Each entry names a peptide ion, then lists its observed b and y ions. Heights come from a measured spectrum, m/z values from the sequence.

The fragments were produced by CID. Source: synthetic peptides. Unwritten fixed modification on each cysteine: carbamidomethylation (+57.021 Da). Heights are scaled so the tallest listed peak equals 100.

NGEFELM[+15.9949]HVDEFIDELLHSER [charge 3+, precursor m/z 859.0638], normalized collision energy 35
264.630	7	y4 2+
301.114	24	b3
304.162	5	y2
321.172	2	y5 2+
377.714	9	y6 2+
391.194	40	y3
442.235	22	y7 2+
448.183	10	b4
487.705	2	b8 2+
528.253	100	y4
537.240	3	b9 2+
556.291	16	y9 2+
577.225	12	b5
594.753	6	b10 2+
629.825	16	y10 2+
641.337	77	y5
659.274	21	b11 2+
690.309	6	b6
694.346	29	y11 2+
732.809	25	b12 2+
751.860	16	y12 2+
754.421	42	y6
789.351	12	b13 2+
801.394	37	y13 2+
837.345	12	b7
846.864	14	b14 2+
883.463	32	y7
974.404	8	b8
998.490	81	y8
999.983	96	y16 2+
1024.469	14	b17 2+
1073.472	14	b9
1092.999	19	b18 2+
1111.574	23	y9
1188.499	16	b10
1201.036	10	b20 2+
1202.560	25	y19 2+
1231.071	5	y20 2+
1258.643	12	y10
1317.542	11	b11
1387.685	5	y11
1464.610	8	b12
1502.712	7	y12
1577.694	4	b13
1601.781	2	y13
1692.721	4	b14
1738.839	1	y14
1821.764	1	b15
1885.875	1	y15
1934.848	1	b16

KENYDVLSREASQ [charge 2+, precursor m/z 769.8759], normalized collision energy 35
234.108	3	y2
258.145	5	b2
305.146	1	y3
339.164	1	y6 2+
372.188	6	b3
434.188	3	y4
445.241	1	y8 2+
475.235	1	b8 2+
535.251	6	b4
553.285	7	b9 2+
590.289	33	y5
617.807	33	b10 2+
641.307	6	y11 2+
650.278	52	b5
653.325	59	b11 2+
677.321	81	y6
696.841	86	b12 2+
705.828	21	y12 2+
749.346	29	b6
790.405	89	y7
862.430	25	b7
889.474	100	y8
949.463	13	b8
1004.501	65	y9
1105.564	14	b9
1167.564	29	y10
1234.606	8	b10
1281.607	64	y11
1305.643	11	b11
1392.675	14	b12
1410.650	48	y12

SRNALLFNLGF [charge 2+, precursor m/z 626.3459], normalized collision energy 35
223.108	12	y2
244.140	3	b2
328.198	1	b6 2+
336.192	13	y3
358.183	4	b3
429.220	9	b4
450.235	35	y4
458.754	15	b8 2+
515.296	38	b9 2+
542.305	42	b5
543.806	96	b10 2+
597.303	100	y5
655.389	83	b6
710.387	29	y6
802.457	54	b7
823.471	5	y7
894.508	2	y8
916.500	31	b8
1008.551	3	y9
1029.584	27	b9
1086.605	15	b10

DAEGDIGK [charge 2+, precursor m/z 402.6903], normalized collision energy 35
147.113	11	y1
187.071	49	b2
204.134	8	y2
216.626	1	y4 2+
245.137	4	y5 2+
309.658	1	y6 2+
316.114	31	b3
317.218	12	y3
345.177	21	y7 2+
373.135	4	b4
432.245	4	y4
488.162	3	b5
489.267	69	y5
601.246	5	b6
618.309	100	y6
658.268	4	b7
689.346	5	y7

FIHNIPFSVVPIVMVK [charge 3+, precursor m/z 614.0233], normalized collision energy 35
189.114	1	y3 2+
238.649	1	y4 2+
246.181	1	y2
261.160	1	b2
313.176	1	b5 2+
343.717	18	y6 2+
361.703	1	b6 2+
377.222	1	y3
393.251	6	y7 2+
398.219	1	b3
435.237	3	b7 2+
476.290	4	y4
478.753	18	b8 2+
486.302	3	y9 2+
512.262	2	b4
528.287	33	b9 2+
577.821	60	b10 2+
589.374	7	y5
608.362	1	y11 2+
625.346	3	b5
626.348	2	b11 2+
664.904	1	y12 2+
682.890	2	b12 2+
686.427	100	y6
721.926	1	y13 2+
722.398	1	b6
732.424	2	b13 2+
785.495	19	y7
790.455	4	y14 2+
797.944	5	b14 2+
847.479	5	b15 2+
869.467	4	b7
884.564	4	y8
956.499	4	b8
971.596	4	y9
1055.567	9	b9
1118.664	1	y10
1154.636	4	b10
1215.717	1	y11

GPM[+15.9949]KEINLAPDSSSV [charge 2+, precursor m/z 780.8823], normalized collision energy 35
292.150	1	y3
302.117	1	b3
379.182	1	y4
393.694	1	b7 2+
430.212	2	b4
450.236	1	b8 2+
485.755	1	b9 2+
494.209	1	y5
534.281	1	b10 2+
559.254	2	b5
591.262	100	y6
630.328	1	y12 2+
635.311	1	b12 2+
662.299	68	y7
672.339	15	b6
678.827	3	b13 2+
703.845	1	y13 2+
722.343	8	b14 2+
752.372	1	y14 2+
775.383	1	y8
786.381	1	b7
889.426	15	y9
899.466	63	b8
970.503	98	b9
1002.510	2	y10
1067.555	1	b10
1131.553	1	y11
1182.582	4	b11
1259.648	1	y12
1269.614	1	b12
1356.646	1	b13
1406.683	1	y13

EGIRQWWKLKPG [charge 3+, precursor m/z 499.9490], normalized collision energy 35
151.097	1	y3 2+
173.092	68	y2
187.071	10	b2
207.639	1	y4 2+
271.687	10	y5 2+
300.155	1	b3
301.187	15	y3
364.726	19	y6 2+
385.701	2	b6 2+
414.271	49	y4
456.257	15	b4
478.741	15	b7 2+
521.795	7	y8 2+
542.366	100	y5
584.315	10	b5
599.330	38	b9 2+
599.846	37	y9 2+
656.388	12	y10 2+
663.378	39	b10 2+
684.899	15	y11 2+
711.904	3	b11 2+
728.445	32	y6
770.394	25	b6
914.525	1	y7
956.474	23	b7
1042.583	1	y8
1084.569	6	b8
1197.653	2	b9
1198.684	1	y9